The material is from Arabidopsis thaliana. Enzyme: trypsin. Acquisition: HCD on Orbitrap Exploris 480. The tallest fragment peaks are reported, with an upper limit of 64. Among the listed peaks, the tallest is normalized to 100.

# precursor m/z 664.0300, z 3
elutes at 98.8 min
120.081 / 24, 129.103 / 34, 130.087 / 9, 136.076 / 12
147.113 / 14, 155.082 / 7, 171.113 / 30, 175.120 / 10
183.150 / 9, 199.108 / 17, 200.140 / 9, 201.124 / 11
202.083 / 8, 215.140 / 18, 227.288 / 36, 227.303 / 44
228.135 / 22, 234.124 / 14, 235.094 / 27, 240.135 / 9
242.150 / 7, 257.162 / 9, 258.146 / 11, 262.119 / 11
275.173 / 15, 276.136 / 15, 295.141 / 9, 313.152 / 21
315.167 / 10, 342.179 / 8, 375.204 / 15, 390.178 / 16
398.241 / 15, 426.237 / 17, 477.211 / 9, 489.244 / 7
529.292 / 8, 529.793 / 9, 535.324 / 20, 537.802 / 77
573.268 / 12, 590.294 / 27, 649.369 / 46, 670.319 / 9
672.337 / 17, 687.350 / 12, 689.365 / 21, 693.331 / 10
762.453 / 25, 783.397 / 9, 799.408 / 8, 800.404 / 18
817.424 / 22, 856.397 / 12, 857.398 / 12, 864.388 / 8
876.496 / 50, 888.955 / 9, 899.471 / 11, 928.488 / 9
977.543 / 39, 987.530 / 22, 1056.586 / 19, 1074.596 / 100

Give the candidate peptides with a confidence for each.
LSNFQVAGVPTNINFLQK
Match probability: 99%

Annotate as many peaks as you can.
147.113 y1, 275.173 y2, 535.324 y4, 649.369 y5, 762.453 y6, 876.496 y7, 977.543 y8, 1074.596 y9, 537.802 y9++, 201.124 b2, 315.167 b3, 590.294 b5, 689.365 b6, 817.424 b8, 129.103 y1-H2O, 130.087 y1-NH3, 257.162 y2-H2O, 258.146 y2-NH3, 1056.586 y9-H2O, 529.292 y9-NH3++, 573.268 b5-NH3, 672.337 b6-NH3, 799.408 b8-H2O, 899.471 b9-NH3, 171.113 internal-VA, 199.108 internal-PT, 200.140 internal-QV-CO, 202.083 internal-SN, 228.135 internal-QV, 234.124 internal-NF-CO, 242.150 internal-LQ, 262.119 internal-NF, 276.136 internal-FQ, 295.141 internal-PTN-H2O, 313.152 internal-PTN, 342.179 internal-NIN, 375.204 internal-FQV, 390.178 internal-NFQ, 426.237 internal-PTNI, 477.211 internal-SNFQ, 489.244 internal-NFQV, 687.350 internal-PTNINF, 120.081 Imm-F, 529.793 y9-NH3++ 13C

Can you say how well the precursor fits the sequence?
The error is -0.1 ppm relative to the theoretical m/z of 664.0301.

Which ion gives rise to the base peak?
Peak at m/z 1074.596, assigned y9: the last 9 residues (PTNINFLQK), charge 1+.

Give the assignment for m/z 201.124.
What appears at m/z 201.124 is b2, namely the first 2 residues (LS), charge 1+.